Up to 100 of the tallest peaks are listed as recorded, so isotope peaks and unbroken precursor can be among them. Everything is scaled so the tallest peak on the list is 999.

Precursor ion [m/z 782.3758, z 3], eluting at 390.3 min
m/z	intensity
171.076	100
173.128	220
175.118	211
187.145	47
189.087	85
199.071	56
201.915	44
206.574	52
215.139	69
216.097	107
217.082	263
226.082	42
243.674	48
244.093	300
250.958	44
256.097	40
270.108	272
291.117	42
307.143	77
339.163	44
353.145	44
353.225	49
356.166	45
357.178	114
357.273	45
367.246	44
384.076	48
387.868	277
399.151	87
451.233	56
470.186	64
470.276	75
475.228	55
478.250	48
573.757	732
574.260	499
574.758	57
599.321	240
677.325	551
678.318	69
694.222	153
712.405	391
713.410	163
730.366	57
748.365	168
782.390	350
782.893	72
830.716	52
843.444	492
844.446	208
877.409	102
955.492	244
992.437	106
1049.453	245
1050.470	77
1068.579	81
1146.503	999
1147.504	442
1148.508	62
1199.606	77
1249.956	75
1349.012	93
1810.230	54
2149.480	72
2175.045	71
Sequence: NEIPKLMEIMPGDEAPEFER (very high)
Molecular formula: C102H161N25O34S2 | Theoretical neutral mass: 2344.1079 Da | Precursor error: -1.0 ppm | Intensity explained: 65% | Bond coverage: 12 of 19 | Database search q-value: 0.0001 | Measured neutral mass: 2344.106 Da
Peak annotations: 175.118 [y1], 451.233 [y3], 677.325 [y5], 339.163 [y5++], 748.365 [y6], 877.409 [y7], 992.437 [y8], 1049.453 [y9], 1146.503 [y10], 573.757 [y10++], 244.093 [b2], 357.178 [b3], 955.492 [b8], 478.250 [b8++], 1068.579 [b9], 1199.606 [b10], 730.366 [y6-H2O], 226.082 [b2-H2O], 216.097 [a2], 270.108 [int PGD], 399.151 [int PGDE], 470.186 [int PGDEA], 470.276 [int PKLM], 599.321 [int PKLME], 712.405 [int PKLMEI], 574.260 [y10++ iso1], 574.758 [y10++ iso2], 713.410 [int PKLMEI iso1], 1147.504 [y10 iso1], 1148.508 [y10 iso2]

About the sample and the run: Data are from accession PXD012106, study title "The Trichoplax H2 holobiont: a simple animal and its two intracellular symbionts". This one is from Trichoplax sp. H2. Recorded for this sample: material: whole animals. Protease for the digest: trypsin. Instrument used: Q Exactive. Fragmentation used: HCD.